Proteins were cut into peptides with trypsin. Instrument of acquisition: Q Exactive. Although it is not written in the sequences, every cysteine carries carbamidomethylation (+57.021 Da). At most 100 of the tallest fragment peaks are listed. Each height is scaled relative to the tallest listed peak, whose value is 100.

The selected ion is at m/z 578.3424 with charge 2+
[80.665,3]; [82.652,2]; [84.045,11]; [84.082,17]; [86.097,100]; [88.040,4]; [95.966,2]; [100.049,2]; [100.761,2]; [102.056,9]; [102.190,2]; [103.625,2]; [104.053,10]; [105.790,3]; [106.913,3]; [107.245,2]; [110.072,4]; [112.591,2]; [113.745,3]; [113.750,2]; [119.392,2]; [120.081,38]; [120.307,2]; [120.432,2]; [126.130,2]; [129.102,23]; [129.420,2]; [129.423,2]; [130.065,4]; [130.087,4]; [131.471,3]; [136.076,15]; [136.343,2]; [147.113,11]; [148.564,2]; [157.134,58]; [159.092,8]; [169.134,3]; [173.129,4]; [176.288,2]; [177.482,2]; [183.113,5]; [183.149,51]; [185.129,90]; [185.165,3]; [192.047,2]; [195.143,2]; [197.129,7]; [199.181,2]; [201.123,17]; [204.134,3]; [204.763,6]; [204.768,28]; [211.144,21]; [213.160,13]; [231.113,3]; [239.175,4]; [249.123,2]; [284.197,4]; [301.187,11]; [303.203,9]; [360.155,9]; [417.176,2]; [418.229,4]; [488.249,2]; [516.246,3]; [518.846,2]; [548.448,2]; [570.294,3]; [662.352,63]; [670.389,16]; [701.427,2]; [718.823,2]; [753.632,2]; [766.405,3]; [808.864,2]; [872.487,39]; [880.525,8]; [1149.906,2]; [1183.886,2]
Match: AIVPLPFDGVK, probability 0.98
Calculated mass: 1154.6699 Da | Error: +0.3 ppm | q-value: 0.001 | Observed mass: 1154.670 Da | Residues whose order the peaks leave open: A1-I2, P4-L5, P6-F7, G9-V10
Fragment ions:
- imm K-17, 84.082
- imm L/I, 86.097
- imm D, 88.040
- imm F, 120.081
- y1-18, 129.102
- y1-17, 130.087
- y1, 147.113
- a2, 157.134
- internal VP-28, 169.134
- internal PL-28, 183.149
- b2, 185.129
- internal IV-28, 185.165
- internal VP, 197.129
- internal PL, 211.144
- internal IV, 213.160
- b3, 284.197
- y3, 303.203
- internal PFD, 360.155
- internal PFDG, 417.176
- y4, 418.229
- internal PFDGV, 516.246
- internal PLPFD, 570.294
- y6, 662.352
- y8, 872.487